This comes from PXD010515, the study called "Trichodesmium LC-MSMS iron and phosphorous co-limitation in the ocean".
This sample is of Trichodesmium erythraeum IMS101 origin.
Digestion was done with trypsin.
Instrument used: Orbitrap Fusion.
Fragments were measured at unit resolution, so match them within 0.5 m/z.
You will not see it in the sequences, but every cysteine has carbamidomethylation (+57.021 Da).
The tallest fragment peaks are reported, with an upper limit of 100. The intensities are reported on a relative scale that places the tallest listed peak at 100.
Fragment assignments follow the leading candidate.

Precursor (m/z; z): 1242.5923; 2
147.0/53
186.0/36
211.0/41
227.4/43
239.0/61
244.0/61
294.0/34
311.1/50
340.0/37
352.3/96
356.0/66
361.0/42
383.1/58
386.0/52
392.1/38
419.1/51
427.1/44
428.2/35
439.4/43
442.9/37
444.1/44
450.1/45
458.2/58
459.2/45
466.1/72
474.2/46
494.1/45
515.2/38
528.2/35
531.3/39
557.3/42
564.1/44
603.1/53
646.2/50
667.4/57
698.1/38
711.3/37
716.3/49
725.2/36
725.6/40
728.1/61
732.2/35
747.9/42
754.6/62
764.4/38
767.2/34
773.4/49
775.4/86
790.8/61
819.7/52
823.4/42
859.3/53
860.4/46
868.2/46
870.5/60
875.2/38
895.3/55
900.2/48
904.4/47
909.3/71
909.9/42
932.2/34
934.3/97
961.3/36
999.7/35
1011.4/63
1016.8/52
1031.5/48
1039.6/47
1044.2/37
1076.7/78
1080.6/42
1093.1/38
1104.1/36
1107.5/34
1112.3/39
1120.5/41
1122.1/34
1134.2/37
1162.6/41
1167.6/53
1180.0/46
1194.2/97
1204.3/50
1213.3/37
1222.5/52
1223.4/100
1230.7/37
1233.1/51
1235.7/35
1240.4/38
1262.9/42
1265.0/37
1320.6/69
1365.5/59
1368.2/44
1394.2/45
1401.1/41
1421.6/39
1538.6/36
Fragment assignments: y_1 +K at 147.0; y_3 +DV at 361.0; y_4 +I at 474.2; y_5 +G at 531.3; y_8 +SQY at 909.3; b_2 +NE at 244.0; b_7 at 859.3
Candidate peptides:
1) NEVQQM[Oxidation]LAQSAMDLSQYGIDVK [0.80]
2) NEVQQMLAQSAM[Oxidation]DLSQYGIDVK [0.10]
The doubt is over which residue is modified.
From protein: Trigger factor (tig, Q118P4) | Location: 323-344 | Protein's organism: Trichodesmium erythraeum | Precursor neutral mass: 2483.170 Da